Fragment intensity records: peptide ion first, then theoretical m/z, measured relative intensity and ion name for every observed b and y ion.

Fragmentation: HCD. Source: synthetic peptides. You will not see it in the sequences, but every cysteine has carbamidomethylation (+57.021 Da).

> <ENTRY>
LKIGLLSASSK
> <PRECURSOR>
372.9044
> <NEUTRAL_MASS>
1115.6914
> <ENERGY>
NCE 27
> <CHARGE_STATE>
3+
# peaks
479.246=100% y5, 321.177=43% y3, 392.214=31% y4, 525.376=26% b5
412.292=22% b4, 234.145=21% y2, 147.113=12% y1, 592.330=10% y6
502.311=8% y10^2, 242.186=7% b2, 240.127=7% y5^2, 762.436=6% y8
296.669=3% y6^2, 638.460=3% b6, 355.270=3% b3, 263.192=2% b5^2
196.611=2% y4^2, 875.520=2% y9, 705.414=1% y7, 442.284=1% b9^2
725.492=1% b7, 363.250=1% b7^2, 319.734=1% b6^2, 438.263=1% y9^2
161.092=1% y3^2

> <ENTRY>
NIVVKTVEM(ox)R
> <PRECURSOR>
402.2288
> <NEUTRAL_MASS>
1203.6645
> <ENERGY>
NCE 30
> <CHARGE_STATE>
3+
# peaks
651.313=100% y5, 390.208=74% y6^2, 439.742=52% y7^2, 779.408=47% y6
175.119=42% y1, 489.276=33% y8^2, 550.265=29% y4, 451.197=24% y3
228.134=22% b2, 322.154=20% y2, 878.476=3% y7

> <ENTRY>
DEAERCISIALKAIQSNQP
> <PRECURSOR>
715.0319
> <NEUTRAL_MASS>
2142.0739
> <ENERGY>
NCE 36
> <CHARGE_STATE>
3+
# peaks
116.071=100% y1, 729.375=35% b13^2, 1258.610=34% b11, 1145.526=30% b10
961.404=28% b8, 1074.488=21% b9, 245.077=17% b2, 874.372=13% b7
761.288=11% b6, 573.263=10% y5, 573.266=10% b10^2, 481.206=9% b8^2
785.917=9% b14^2, 950.483=6% b17^2, 1014.513=5% b18^2, 1014.531=5% y18^2
849.946=5% b15^2, 849.970=5% y15^2, 771.919=4% y14^2, 244.129=3% y2

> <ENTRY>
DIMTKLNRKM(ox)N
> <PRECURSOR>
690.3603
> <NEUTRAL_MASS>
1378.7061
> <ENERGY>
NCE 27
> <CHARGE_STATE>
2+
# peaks
576.305=100% y9^2, 632.847=65% y10^2, 791.419=63% y6, 624.334=53% b10^2
510.785=51% y8^2, 133.061=44% y1, 229.118=43% b2, 678.335=39% y5
919.514=32% y7, 461.206=31% b4, 360.159=28% b3, 550.816=26% b9^2
280.096=18% y2, 1100.625=15% b9, 460.261=15% y7^2, 1151.602=13% y9
702.385=11% b6, 564.292=10% y4, 408.191=6% y3

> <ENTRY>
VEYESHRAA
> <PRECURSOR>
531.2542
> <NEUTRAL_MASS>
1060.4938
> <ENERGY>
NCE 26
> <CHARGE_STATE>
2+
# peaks
833.390=100% y7, 417.199=62% y7^2, 229.118=50% b2, 541.284=38% y5
481.720=38% y8^2, 670.327=31% y6, 962.433=18% y8, 451.212=14% b7^2
486.730=13% b8^2, 454.252=11% y4, 392.182=9% b3

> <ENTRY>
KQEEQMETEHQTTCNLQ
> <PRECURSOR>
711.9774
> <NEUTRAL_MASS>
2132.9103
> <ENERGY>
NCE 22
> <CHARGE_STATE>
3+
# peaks
994.428=100% b16^2, 937.886=55% b15^2, 147.076=45% y1, 880.864=14% b14^2
800.849=14% b13^2, 260.160=10% y2, 750.325=7% b12^2, 534.234=3% y4
374.203=3% y3, 699.801=1% b11^2, 616.272=1% y10^2, 635.282=1% y5
939.386=1% y15^2

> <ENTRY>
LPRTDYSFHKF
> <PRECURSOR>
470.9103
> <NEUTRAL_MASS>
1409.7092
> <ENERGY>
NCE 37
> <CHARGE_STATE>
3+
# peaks
583.320=100% b5, 294.181=90% y2, 431.240=40% y3, 166.086=37% y1
649.320=34% y10^2, 665.341=16% y5, 746.383=14% b6, 833.415=11% b7
578.309=11% y4, 292.164=8% b5^2, 980.484=8% b8, 333.174=5% y5^2
828.404=5% y6, 289.658=4% y4^2, 211.144=4% b2, 367.245=3% b3
414.706=3% y6^2, 1044.479=3% y8, 216.124=2% y3^2

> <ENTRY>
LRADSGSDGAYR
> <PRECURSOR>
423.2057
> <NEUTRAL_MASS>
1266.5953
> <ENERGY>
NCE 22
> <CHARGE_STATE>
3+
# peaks
466.241=100% y4, 600.310=58% b6, 581.268=57% y5, 338.182=53% y2
409.219=26% y3, 687.342=24% b7, 543.289=18% b5, 456.257=17% b4
291.138=13% y5^2, 300.659=11% b6^2, 401.688=11% b8^2, 344.175=11% b7^2
668.300=11% y6, 334.654=7% y6^2, 233.624=6% y4^2, 175.119=6% y1
430.199=6% b9^2, 802.369=6% b8, 859.390=5% b9, 270.192=4% b2
272.148=4% b5^2, 205.113=2% y3^2, 228.632=2% b4^2, 725.321=2% y7
465.717=1% b10^2, 341.230=1% b3, 363.164=1% y7^2, 169.595=1% y2^2
577.763=1% y11^2, 930.428=1% b10